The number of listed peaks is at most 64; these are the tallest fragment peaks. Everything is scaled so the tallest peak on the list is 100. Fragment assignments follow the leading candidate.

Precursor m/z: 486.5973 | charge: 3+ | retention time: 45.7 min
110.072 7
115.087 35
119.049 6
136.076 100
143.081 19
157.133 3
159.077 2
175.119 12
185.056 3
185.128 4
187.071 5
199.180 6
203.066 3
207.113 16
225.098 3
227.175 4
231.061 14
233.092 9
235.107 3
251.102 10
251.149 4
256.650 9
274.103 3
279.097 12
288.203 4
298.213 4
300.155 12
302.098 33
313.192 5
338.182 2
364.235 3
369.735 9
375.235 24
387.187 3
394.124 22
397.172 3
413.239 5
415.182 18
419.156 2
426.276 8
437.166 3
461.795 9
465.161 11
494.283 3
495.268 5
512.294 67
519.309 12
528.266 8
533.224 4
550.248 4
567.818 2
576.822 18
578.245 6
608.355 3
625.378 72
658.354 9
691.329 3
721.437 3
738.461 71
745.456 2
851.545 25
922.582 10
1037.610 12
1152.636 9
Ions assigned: 175.119 -> y1 +R; 288.203 -> y2 +L; 375.235 -> y3 +S; 512.294 -> y4 +H; 256.650 -> y4^2; 625.378 -> y5 +I; 313.192 -> y5^2; 738.461 -> y6 +L; 369.735 -> y6^2; 851.545 -> y7 +L; 426.276 -> y7^2; 922.582 -> y8 +A; 461.795 -> y8^2; 1037.610 -> y9 +D; 519.309 -> y9^2; 1152.636 -> y10 +D; 576.822 -> y10^2; 658.354 -> y11^2 +Y; 143.081 -> b2 +AA; 494.283 -> y4-H2O; 495.268 -> y4-NH3; 608.355 -> y5-NH3; 721.437 -> y6-NH3; 567.818 -> y10-H2O^2; 115.087 -> a2; 157.133 -> int. AL-CO; 159.077 -> int. DA-CO; 185.128 -> int. AL; 187.071 -> int. DA; 199.180 -> int. LL-CO; 203.066 -> int. DD-CO; 207.113 -> int. AY-CO; 225.098 -> int. HS; 227.175 -> int. LL; 231.061 -> int. DD; 235.107 -> int. AY; 251.102 -> int. YD-CO; 251.149 -> int. IH; 279.097 -> int. YD; 298.213 -> int. ALL; 300.155 -> int. DAL; 302.098 -> int. DDA; 338.182 -> int. IHS; 364.235 -> int. LIH; 394.124 -> int. YDD; 413.239 -> int. DALL; 415.182 -> int. DDAL; 465.161 -> int. AYDD; 110.072 -> immonium H; 136.076 -> immonium Y
Likeliest peptide: AAYDDALLIHSLR, almost certain, 99%
Modifications: none; Precursor mass error: +1.8 ppm; Backbone bonds with an ion: 11 of 12; Taxon: Homo sapiens

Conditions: The sample was sourced from Homo sapiens. Peptides were fragmented with HCD.